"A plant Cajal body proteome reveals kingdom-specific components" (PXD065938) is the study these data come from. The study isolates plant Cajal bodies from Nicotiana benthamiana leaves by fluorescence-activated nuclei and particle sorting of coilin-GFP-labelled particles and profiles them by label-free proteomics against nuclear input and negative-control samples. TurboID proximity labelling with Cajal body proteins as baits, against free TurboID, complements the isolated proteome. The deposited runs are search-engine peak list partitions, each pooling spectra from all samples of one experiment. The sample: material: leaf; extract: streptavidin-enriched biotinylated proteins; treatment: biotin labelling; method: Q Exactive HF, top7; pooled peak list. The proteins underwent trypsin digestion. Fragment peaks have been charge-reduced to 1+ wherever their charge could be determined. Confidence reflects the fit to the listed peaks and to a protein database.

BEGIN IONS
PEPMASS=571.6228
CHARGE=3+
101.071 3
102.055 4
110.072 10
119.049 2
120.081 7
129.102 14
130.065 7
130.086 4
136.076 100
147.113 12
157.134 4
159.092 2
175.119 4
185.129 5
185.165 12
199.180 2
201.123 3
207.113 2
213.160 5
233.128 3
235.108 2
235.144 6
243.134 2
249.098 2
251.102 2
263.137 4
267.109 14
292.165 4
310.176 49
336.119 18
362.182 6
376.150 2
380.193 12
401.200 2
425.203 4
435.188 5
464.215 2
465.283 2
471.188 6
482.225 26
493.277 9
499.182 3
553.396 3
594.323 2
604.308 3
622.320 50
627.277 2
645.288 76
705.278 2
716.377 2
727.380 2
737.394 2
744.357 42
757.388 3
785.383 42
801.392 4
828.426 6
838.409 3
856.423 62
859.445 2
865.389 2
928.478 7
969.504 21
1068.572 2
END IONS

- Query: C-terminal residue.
  The residue is lysine (K).

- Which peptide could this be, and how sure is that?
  {"HELLEYALVYGDYK": 0.99}

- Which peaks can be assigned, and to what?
  102.06 is immonium E, 110.07 is immonium H, 129.10 is y1-18, 130.09 is y1-17, 136.08 is immonium Y, 147.11 is y1, 157.13 is internal-AL-28, 185.13 is internal-AL, 185.17 is internal-LV-28, 207.11 is internal-YA-28, 213.16 is internal-LV, 235.11 is internal-YA, 235.14 is internal-VY-28, 243.13 is internal-EL, 249.10 is b2-18, 263.14 is internal-VY, 267.11 is b2, 292.17 is y2-18, 310.18 is y2, 336.12 is internal-YGD, 362.18 is b3-18, 380.19 is b3, 425.20 is y3, 435.19 is internal-VYGD, 464.22 is y4-18, 465.28 is a4, 482.23 is y4, 493.28 is b4, 499.18 is internal-YGDY, 594.32 is a5, 604.31 is b5-18, 622.32 is b5, 627.28 is y5-18, 645.29 is y5, 744.36 is y6, 757.39 is a6, 785.38 is b6, 828.43 is a7, 838.41 is b7-18, 856.42 is b7, 928.48 is y8, 969.50 is b8, 1068.57 is b9

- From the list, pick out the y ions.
  y1, y2, y3, y4, y5, y6 and y8.

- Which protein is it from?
  guanylate kinase (LOC104214115, A0A1U7VAN3, Nicotiana sylvestris), residues 170 to 183 (shared; other genes: 1).